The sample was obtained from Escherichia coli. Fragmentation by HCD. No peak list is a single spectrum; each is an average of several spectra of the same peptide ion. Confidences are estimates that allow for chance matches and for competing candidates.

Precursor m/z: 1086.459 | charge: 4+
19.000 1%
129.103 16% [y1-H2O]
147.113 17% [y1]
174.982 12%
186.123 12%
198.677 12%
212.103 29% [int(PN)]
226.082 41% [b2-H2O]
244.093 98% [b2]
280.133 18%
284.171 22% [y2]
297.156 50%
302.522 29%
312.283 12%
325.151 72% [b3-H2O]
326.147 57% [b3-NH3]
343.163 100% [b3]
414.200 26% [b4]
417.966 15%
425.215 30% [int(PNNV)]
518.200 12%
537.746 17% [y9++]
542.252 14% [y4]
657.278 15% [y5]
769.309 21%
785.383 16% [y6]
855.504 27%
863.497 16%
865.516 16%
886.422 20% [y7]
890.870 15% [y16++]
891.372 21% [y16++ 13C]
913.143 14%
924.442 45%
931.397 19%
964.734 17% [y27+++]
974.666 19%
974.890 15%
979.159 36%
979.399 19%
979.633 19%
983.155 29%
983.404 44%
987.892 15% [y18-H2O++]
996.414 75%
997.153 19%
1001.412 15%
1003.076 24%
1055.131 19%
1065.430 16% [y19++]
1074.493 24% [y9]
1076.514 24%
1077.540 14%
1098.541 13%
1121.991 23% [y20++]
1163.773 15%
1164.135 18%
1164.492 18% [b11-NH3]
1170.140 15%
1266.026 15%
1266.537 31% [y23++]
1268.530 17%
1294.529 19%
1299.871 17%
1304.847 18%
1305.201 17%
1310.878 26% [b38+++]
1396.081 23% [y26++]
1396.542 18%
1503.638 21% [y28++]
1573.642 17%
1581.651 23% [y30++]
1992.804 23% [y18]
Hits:
* ENVAPNNVDNNGVNTGSDGTMLHPDGSSMNN[+0.9840]DGMTKDEEHK (prob. 50%)
* ENVAPNNVDNNGVNTGSDGTMLHPDGSSMN[+0.9840]NDGMTKDEEHK (prob. 45%)